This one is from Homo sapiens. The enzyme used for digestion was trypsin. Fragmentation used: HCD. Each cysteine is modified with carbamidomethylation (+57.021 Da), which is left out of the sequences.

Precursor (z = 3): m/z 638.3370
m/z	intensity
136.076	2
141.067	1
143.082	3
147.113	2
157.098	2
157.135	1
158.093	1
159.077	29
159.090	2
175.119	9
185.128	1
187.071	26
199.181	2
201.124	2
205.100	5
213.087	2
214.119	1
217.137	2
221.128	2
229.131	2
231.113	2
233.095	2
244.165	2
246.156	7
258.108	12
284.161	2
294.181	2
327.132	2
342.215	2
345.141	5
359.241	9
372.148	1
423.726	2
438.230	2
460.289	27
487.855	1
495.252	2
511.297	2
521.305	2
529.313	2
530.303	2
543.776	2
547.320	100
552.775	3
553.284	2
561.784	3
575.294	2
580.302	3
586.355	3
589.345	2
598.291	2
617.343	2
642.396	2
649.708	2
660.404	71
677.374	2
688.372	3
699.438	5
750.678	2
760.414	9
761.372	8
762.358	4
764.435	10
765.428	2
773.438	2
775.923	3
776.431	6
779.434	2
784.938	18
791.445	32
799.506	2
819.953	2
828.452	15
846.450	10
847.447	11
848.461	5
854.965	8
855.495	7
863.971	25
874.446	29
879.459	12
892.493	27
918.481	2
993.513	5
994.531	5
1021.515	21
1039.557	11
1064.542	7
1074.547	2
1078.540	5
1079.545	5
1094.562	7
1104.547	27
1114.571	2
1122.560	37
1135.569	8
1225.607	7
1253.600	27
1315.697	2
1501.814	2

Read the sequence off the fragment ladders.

The precursor ion at m/z 638.3370 carries charge 3+, so its neutral mass is 1911.989 Da.

In the y series, reading runs from the C-terminus and begins at water plus a proton (19.018):
y1 175.119: +156.101 = R
y2 246.156: +71.037 = A
y3 359.241: +113.085 = L/I
y4 460.289: +101.048 = T
y5 547.320: +87.031 = S
y6 660.404: +113.084 = L/I
y7 791.445: +131.041 = M
y8 892.493: +101.048 = T
y9 1039.557: +147.064 = F
Step from the final y ion to the whole peptide (MH+): 873.44 = a gap, left open

The b series is read from the N-terminus and starts from a proton (1.007):
b? 187.071: +186.064 = perhaps W, or A + D, or E + G (order unknown)
b? 258.108: +71.037 = A
b? 345.141: +87.033 = S
b? 598.291: +253.150 = perhaps P + R (order unknown)
b? 874.446: +276.155 = perhaps L/I + Y (order unknown)
b? 1021.515: +147.069 = F
b? 1122.560: +101.045 = T
b? 1253.600: +131.040 = M

That gives [186.064]AS[253.150][276.155]FTMLSTLAR; these steps do not settle the rest. L is written for L/I.

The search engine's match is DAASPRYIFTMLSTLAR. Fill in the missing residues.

DA accounts for the 186.064 gap (calc. 186.064).
PR accounts for the 253.150 gap (calc. 253.154).
YI accounts for the 276.155 gap (calc. 276.147).
Calculated mass 1911.988 Da; observed 1911.989 Da.

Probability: 0.99
Annotation:
136.076 → Imm-Y
143.082 → internal-AA
157.135 → internal-LA-CO
158.093 → y1-NH3
159.077 → a2
175.119 → y1
185.128 → internal-LA
187.071 → b2
201.124 → internal-LS
205.100 → internal-TM-CO
229.131 → y2-NH3
233.095 → internal-TM
246.156 → y2
258.108 → b3
327.132 → b4-H2O
342.215 → y3-NH3
345.141 → b4
359.241 → y3
460.289 → y4
529.313 → y5-H2O
547.320 → y5
552.775 → b10-H2O++
561.784 → b10++
598.291 → b6
642.396 → y6-H2O
660.404 → y6
677.374 → internal-PRYIF
773.438 → y7-H2O
775.923 → y13-H2O++
784.938 → y13++
791.445 → y7
828.452 → y14++
846.450 → a8
847.447 → a8 M+1
854.965 → y15-H2O++
863.971 → y15++
874.446 → b8
892.493 → y8
993.513 → a9
1021.515 → b9
1039.557 → y9
1094.562 → a10
1104.547 → b10-H2O
1122.560 → b10
1225.607 → a11
1253.600 → b11